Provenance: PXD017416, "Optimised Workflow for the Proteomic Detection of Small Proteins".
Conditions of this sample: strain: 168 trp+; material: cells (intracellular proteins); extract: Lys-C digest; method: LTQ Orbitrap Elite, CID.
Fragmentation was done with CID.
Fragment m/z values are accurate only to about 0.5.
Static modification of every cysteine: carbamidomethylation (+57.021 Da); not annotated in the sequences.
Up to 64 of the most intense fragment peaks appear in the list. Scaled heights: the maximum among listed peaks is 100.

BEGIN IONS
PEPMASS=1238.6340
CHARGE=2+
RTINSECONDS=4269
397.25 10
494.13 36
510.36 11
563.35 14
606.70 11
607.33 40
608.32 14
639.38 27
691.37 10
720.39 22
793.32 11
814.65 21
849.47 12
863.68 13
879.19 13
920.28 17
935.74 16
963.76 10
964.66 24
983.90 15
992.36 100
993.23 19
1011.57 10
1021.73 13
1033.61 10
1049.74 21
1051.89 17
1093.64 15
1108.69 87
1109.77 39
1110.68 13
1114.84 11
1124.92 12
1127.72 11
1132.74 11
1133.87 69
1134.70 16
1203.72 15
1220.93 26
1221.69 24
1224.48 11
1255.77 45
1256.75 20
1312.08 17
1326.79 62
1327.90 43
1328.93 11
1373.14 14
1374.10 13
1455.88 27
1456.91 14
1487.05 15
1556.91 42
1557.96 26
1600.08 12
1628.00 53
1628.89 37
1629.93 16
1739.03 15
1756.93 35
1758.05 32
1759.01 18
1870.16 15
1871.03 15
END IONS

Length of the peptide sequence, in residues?
23 residues.

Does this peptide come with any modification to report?
Yes - cyclisation to pyroglutamate on the N-terminus.

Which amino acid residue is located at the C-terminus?
That is lysine (K).

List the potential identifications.
[-17.0265]-QVPADLIEATEAFGSTTAQRLFK
Est. probability: 99%

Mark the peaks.
  992.36 y(18) 2+
  1108.69 y(10)
  1133.87 y(21) 2+
  1326.79 y(12)
  1628.00 y(15)
  1255.77 y(11)
  1327.90 y(12) 13C
  1556.91 y(14)
  607.33 b(6)
  1109.77 y(10) 13C
  1628.89 y(15) 13C
  494.13 b(5)
  1756.93 y(16)
  1758.05 y(16) 13C
  1455.88 y(13)
  1557.96 y(14) 13C
  964.66 y(8)
  1221.69 b(12)
  720.39 b(7)
  1049.74 y(19) 2+
  814.65 y(15) 2+
  1256.75 y(11) 13C
  935.74 y(17) 2+
  1870.16 y(17)
  1739.03 y(16)-H2O
  1871.03 y(17) 13C
  1203.72 b(12)-H2O
  563.35 y(4)
  608.32 b(6) 13C
  1456.91 y(13) 13C
  879.19 y(16) 2+
  863.68 y(7)
  1021.73 b(10)
  849.47 b(8)
  691.37 y(5)
  1033.61 y(9)-H2O

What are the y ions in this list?
y4, y5, y7, y8, y10, y11, y12, y13, y14, y15, y16, y17, y18, y19 and y21.